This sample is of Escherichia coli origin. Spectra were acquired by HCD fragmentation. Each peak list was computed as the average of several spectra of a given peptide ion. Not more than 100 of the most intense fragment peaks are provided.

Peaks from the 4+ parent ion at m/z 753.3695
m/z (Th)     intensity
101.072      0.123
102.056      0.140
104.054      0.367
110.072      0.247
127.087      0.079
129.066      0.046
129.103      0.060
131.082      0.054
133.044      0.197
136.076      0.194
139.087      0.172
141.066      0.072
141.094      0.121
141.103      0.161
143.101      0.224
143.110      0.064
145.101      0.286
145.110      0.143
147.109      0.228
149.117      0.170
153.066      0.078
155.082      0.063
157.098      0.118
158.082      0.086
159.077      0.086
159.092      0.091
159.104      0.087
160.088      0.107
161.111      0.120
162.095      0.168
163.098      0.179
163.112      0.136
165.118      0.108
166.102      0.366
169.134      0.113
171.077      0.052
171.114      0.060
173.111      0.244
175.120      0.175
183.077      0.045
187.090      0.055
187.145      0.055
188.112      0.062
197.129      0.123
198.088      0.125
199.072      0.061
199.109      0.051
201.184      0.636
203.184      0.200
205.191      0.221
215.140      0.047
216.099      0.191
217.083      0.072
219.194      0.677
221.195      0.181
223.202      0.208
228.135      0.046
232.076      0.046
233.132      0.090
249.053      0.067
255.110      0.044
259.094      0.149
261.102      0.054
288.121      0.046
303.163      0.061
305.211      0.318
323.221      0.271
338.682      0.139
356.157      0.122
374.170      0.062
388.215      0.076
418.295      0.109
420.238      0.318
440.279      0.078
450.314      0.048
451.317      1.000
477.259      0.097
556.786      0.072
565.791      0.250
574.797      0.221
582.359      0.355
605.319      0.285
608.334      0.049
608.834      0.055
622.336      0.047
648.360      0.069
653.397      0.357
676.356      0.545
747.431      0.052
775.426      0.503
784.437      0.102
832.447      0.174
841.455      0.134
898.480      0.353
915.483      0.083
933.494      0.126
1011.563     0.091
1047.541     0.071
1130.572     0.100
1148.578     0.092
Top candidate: (+304.21)-N(+0.98)GQAVGTNTIGSSEAC(+57.02)M(+15.99)LGGMAMK(+304.21) [99%]
PTMs: an iTRAQ 8-plex tag on the N-terminus, deamidation on N1, carbamidomethylation on C16, oxidation on M17 and an iTRAQ 8-plex tag on K24
Chemical formula: C108[13C]14H208N34[15N]2O43S4
Bond coverage: 16 of 23
Stretches of unproven order: I10-M17
Annotation: 101.072 (immonium Q) | 102.056 (immonium E) | 104.054 (immonium M) | 133.044 (immonium C(cam)) | 228.135 (int(AVG)) | 288.121 (int(SEA)) | 305.211 (cleaved tag) | 374.170 (int(GTNT)) | 420.238 (b1) | 451.317 (y1) | 477.259 (b2) | 582.359 (y2) | 605.319 (b3) | 648.360 (a4) | 653.397 (y3) | 676.356 (b4) | 747.431 (a5) | 775.426 (b5) | 784.437 (y4) | 832.447 (b6) | 841.455 (y5) | 898.480 (y6) | 915.483 (b7-H2O) | 933.494 (b7) | 1011.563 (y7) | 1047.541 (b8) | 1130.572 (b9-H2O) | 1148.578 (b9)